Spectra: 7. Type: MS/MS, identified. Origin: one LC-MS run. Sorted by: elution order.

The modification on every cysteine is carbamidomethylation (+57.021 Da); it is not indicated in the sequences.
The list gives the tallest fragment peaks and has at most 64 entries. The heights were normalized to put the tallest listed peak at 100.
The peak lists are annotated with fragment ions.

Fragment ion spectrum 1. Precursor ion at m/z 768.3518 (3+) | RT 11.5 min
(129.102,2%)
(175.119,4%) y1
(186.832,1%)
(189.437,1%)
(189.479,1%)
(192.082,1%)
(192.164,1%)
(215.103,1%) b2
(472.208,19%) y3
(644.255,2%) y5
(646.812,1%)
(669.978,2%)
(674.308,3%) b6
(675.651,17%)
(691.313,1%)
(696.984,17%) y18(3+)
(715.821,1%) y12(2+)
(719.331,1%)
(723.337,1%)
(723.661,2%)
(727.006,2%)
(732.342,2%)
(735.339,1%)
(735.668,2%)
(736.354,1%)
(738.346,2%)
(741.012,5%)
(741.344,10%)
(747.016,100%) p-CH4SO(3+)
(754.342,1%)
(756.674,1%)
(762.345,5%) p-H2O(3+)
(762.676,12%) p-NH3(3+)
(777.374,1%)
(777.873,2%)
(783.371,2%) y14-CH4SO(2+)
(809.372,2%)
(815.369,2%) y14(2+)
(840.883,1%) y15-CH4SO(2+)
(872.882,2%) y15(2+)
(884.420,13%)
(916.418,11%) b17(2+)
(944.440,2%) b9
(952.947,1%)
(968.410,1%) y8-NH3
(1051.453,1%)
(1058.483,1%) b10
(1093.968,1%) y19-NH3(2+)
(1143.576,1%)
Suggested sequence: VDSTRDQAANLM[Oxidation]ANRGDHCR [probable]
Chemical formula: C88H147N35O34S2
Precursor error: +1.9 ppm
Intensity explained: 70%
Species: Homo sapiens

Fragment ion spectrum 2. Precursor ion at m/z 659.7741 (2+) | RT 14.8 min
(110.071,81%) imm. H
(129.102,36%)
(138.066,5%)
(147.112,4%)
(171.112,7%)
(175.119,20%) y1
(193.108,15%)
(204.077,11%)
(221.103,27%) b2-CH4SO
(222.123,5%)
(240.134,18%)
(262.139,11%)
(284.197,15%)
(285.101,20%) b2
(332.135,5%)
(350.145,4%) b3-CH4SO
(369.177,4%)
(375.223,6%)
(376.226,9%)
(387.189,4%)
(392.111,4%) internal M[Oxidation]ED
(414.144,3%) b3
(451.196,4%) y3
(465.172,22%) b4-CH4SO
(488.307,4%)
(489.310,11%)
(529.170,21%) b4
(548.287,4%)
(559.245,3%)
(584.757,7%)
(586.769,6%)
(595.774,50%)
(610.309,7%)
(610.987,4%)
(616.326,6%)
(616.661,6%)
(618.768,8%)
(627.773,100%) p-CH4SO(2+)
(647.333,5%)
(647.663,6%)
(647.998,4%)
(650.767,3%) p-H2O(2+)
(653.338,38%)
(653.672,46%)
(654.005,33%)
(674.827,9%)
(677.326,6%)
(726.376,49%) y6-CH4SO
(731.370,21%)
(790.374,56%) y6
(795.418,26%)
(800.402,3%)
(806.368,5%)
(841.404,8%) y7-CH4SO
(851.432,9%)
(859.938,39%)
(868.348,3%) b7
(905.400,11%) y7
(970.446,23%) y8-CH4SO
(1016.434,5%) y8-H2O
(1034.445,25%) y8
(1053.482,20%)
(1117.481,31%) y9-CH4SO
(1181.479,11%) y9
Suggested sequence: HM[Oxidation]EDPLEM[Oxidation]ER [secure]
Chemical formula: C52H83N15O21S2
Precursor error: +0.5 ppm
Intensity explained: 50%
Species: Homo sapiens

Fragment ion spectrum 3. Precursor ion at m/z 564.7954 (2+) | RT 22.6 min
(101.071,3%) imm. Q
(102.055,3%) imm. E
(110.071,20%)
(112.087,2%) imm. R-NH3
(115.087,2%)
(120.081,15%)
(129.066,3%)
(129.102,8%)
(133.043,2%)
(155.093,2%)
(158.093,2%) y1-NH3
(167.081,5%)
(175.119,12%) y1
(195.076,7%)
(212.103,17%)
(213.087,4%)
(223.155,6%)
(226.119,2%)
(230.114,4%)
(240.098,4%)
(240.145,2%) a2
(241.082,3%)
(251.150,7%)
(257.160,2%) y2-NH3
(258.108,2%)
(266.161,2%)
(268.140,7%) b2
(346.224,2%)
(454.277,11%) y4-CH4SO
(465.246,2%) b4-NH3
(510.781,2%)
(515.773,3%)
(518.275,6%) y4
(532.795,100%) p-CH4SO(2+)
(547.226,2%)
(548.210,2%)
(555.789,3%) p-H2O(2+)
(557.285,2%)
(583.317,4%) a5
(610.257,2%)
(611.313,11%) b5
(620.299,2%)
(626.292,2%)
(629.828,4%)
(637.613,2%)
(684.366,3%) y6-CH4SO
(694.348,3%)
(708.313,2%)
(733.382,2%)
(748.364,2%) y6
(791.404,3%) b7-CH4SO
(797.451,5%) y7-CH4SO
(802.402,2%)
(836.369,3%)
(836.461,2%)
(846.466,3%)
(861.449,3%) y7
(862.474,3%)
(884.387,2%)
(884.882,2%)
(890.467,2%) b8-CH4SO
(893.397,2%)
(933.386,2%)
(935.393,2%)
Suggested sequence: [Gln->pyro-Glu]-QRLTEPM[Oxidation]VR [probable]
Chemical formula: C47H81N15O15S
Precursor error: +0.5 ppm
Intensity explained: 53%
Species: Homo sapiens

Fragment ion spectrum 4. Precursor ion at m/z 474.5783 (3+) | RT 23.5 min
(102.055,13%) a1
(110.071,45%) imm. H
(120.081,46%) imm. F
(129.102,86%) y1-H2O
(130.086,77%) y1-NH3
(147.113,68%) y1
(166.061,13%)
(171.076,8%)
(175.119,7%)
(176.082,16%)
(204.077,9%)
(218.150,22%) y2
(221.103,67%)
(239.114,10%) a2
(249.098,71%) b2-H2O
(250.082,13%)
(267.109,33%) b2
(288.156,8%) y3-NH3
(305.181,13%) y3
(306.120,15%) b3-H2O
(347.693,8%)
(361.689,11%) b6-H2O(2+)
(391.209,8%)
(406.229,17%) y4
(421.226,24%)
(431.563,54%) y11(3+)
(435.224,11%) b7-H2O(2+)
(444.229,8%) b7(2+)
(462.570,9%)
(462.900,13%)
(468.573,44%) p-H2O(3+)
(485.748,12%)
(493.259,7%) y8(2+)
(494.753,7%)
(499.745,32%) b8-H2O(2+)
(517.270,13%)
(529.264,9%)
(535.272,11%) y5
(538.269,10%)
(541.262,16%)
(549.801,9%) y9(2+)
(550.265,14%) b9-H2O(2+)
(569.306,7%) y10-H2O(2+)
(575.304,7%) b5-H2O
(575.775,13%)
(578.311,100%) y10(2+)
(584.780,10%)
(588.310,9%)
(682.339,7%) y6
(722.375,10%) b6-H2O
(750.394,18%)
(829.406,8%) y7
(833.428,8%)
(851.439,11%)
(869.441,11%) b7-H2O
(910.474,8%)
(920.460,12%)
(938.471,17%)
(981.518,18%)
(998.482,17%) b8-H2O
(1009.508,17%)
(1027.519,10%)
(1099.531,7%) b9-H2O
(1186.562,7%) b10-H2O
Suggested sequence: EHGIRFFETSAK [secure]
Chemical formula: C64H96N18O19
Precursor error: +2.2 ppm
Intensity explained: 69%

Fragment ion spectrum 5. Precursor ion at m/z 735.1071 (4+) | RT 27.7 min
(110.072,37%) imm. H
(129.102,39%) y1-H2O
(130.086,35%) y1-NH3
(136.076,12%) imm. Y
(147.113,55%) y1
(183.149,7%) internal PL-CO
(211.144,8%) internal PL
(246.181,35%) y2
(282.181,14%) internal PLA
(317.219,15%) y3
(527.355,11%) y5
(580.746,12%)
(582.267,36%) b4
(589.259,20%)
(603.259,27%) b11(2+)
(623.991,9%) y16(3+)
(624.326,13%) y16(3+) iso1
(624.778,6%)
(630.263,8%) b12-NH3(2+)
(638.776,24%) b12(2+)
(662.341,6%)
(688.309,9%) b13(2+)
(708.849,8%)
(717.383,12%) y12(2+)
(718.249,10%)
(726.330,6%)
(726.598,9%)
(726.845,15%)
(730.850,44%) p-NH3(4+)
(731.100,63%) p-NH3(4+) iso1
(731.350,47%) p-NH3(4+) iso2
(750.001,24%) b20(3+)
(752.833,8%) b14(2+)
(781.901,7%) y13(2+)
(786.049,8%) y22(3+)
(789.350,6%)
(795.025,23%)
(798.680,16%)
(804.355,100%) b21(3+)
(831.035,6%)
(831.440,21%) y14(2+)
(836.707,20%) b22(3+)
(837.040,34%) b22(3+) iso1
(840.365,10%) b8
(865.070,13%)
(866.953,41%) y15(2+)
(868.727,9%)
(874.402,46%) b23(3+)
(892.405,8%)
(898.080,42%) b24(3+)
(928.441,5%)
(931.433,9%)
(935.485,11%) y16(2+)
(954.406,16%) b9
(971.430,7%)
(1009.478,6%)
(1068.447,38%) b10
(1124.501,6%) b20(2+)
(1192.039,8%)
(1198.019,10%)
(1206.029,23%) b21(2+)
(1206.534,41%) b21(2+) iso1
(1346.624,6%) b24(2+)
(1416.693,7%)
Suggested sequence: RYFDGSGGNNHAVEHYRETGYPLAVK [secure]
Chemical formula: C130H189N39O40
Precursor error: +1.3 ppm
Intensity explained: 83%
Species: Homo sapiens

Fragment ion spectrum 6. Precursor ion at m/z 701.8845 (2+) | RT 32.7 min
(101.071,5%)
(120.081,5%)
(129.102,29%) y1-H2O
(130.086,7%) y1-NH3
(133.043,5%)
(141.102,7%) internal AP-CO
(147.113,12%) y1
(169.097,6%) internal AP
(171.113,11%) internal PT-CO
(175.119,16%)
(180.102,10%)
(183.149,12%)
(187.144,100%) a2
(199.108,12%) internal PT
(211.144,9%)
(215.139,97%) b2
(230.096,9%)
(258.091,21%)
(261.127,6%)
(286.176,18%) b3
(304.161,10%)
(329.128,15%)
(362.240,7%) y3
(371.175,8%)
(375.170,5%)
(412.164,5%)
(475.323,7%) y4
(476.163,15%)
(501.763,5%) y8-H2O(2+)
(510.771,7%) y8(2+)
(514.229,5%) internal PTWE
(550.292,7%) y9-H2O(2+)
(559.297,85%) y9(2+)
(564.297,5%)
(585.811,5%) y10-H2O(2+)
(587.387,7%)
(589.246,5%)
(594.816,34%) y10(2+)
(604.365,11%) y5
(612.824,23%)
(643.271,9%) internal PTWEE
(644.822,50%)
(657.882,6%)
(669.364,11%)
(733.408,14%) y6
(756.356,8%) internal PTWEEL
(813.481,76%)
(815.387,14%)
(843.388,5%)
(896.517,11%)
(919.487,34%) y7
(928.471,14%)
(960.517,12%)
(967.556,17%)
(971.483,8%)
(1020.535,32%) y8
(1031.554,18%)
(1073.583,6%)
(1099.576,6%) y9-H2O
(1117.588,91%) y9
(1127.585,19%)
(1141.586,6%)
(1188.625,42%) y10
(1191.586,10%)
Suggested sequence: TLAPTWEELSKK [secure]
Chemical formula: C64H103N15O20
Precursor error: +2.9 ppm
Intensity explained: 60%
Species: Homo sapiens
Looks chimeric with: IPCAM[Oxidation]PETVVIR, 2+, precursor 701.37. Ions: y1 175.119, b2 211.144, b3 371.175, y5 587.387, b5 589.246, y7 813.481, y8 960.517, y9 1031.554, y10 1191.586

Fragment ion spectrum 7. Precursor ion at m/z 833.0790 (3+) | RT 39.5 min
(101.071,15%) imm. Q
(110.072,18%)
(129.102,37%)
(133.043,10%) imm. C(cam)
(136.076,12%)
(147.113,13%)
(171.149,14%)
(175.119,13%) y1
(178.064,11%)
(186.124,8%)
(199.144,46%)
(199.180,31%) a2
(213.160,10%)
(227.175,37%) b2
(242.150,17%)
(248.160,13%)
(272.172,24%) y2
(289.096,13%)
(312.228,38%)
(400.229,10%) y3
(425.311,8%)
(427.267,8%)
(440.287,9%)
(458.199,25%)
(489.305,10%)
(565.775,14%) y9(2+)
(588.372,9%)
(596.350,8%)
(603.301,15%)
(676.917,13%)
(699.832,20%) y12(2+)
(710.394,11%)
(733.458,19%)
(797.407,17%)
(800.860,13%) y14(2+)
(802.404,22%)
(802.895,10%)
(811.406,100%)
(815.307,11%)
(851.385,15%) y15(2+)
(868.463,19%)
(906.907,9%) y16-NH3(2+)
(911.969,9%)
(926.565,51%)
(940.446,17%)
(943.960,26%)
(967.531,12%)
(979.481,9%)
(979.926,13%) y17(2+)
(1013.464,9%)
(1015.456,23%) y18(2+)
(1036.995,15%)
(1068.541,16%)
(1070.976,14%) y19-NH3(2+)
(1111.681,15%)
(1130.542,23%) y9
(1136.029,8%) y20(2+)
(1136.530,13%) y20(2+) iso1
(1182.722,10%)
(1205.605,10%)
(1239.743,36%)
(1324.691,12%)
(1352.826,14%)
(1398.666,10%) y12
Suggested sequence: LLIQAEQTSDGPNPCDMVKQPR [probable]
Chemical formula: C104H173N31O36S2
Precursor error: +2.0 ppm
Intensity explained: 28%
Species: Homo sapiens

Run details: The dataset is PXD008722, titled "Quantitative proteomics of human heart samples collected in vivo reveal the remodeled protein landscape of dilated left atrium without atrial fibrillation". The analysed material came from Homo sapiens. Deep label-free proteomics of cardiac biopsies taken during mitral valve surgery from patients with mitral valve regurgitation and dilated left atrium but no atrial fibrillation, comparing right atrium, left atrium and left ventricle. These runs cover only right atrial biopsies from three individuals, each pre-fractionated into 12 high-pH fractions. Sample conditions: material: right atrium biopsy; clinical group: mitral valve regurgitation; fraction: 7. Proteolysis: trypsin. Spectra from Q Exactive, fragmentation method HCD.